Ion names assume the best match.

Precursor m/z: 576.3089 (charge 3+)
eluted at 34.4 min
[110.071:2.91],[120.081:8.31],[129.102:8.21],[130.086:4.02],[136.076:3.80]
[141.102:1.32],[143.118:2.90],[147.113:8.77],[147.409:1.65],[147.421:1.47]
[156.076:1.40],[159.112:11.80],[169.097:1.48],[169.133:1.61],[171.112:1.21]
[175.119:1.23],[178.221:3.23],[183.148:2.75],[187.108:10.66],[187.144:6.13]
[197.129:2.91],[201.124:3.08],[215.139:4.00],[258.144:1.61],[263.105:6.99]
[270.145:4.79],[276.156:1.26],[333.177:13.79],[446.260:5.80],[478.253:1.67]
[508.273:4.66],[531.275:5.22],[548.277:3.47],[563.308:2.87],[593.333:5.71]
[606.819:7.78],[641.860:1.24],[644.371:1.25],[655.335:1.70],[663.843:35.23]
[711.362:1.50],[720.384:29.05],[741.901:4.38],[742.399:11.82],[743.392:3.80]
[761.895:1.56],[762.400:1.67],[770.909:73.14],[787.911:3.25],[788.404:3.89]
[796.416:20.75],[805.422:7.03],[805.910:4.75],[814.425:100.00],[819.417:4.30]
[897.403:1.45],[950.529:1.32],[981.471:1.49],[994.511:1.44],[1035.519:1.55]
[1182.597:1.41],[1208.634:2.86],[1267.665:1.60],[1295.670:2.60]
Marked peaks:
147.11  y1 +K
276.16  y2 +E
333.18  y3 +G
446.26  y4 +I
593.33  y5 +F
563.31  y9^2
606.82  y10^2 +S
663.84  y11^2 +N
720.38  y12^2 +L
770.91  y13^2 +T
814.43  y14^2 +S
187.11  b2 +VS
1035.52  b9
129.10  y1-H2O
130.09  y1-NH3
258.14  y2-H2O
655.34  y11-NH3^2
762.40  y13-NH3^2
805.42  y14-H2O^2
805.91  y14-NH3^2
169.10  b2-H2O
270.15  b3-H2O
159.11  a2
143.12  int IG-CO
171.11  int IG
187.14  int TL-CO
197.13  int TL-H2O
215.14  int TL
120.08  imm F
136.08  imm Y
Best candidate: VSTLNSYRNVFIGEK
How sure: very strong, 99%
Modifications: none
Monoisotopic mass: 1725.9050 Da
Precursor mass error: -0.1 ppm
Share of listed intensity explained: 76%
Backbone bonds with an ion: 12 of 14
Peptide ends: one end was not made by the enzyme
Stretches of unproven order: Y7-N9

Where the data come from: Synthetic tryptic peptides representing human proteins were made in pools of about 1,000 peptides and measured by LC-MS/MS. Runs differ by peptide pool and by fragmentation method (HCD, CID, ETD, EThCD), to build a spectral library for deep-learning spectrum prediction. Sample details: run type: standard; material: synthetic tryptic peptide pool. Mass spectrometer Orbitrap Fusion ETD, fragmentation HCD. No biological sample was used; the peptides were synthesised.